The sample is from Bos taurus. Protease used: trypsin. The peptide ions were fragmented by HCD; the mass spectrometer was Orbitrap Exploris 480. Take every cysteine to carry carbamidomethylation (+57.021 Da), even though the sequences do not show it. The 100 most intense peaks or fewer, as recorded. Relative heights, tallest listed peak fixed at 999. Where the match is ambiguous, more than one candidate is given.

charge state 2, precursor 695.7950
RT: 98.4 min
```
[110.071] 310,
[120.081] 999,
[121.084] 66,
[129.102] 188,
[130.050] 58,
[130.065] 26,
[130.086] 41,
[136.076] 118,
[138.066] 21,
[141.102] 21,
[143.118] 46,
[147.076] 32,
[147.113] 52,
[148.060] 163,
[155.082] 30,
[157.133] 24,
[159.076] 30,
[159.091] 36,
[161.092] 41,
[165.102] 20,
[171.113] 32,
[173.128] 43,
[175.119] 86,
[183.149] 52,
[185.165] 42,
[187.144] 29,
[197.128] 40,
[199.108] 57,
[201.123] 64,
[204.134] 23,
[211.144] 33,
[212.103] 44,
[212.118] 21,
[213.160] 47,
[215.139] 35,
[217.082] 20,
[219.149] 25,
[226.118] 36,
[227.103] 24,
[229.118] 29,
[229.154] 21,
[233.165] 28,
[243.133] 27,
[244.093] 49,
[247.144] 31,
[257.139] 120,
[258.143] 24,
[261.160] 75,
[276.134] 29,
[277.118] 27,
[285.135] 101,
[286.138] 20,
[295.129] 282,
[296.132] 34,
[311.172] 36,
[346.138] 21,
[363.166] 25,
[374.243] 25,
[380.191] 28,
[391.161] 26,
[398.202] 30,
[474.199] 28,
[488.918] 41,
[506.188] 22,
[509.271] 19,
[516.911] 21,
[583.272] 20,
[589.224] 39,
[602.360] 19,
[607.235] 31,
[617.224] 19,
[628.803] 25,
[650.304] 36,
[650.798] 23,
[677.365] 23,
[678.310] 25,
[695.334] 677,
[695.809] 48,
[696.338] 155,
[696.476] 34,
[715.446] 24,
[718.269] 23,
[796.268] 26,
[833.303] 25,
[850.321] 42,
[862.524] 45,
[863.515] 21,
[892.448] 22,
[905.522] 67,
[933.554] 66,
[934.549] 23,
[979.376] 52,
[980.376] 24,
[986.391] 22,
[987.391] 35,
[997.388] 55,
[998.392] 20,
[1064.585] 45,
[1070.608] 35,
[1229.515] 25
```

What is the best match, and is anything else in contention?
ESFQDENFVFE
How sure: 0.99
Lower-ranked matches: none found

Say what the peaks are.
120.08: immonium F | 121.08: immonium F+i | 130.05: y1-H2O | 148.06: y1 | 217.08: b2 | 277.12: y2-H2O | 295.13: y2 | 296.13: y2+i | 346.14: b3-H2O | 363.17: internal SFQ | 391.16: internal FQD | 474.20: b4-H2O | 506.19: internal DENF | 589.22: b5-H2O | 607.24: b5 | 718.27: b6-H2O | 833.30: b7-NH3 | 850.32: b7 | 979.38: b8-H2O | 980.38: b8-H2O+i | 997.39: b8 | 998.39: b8+i

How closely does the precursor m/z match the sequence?
Error in ppm: +2.1 (calculated m/z 695.7935).

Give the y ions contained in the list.
y1 and y2.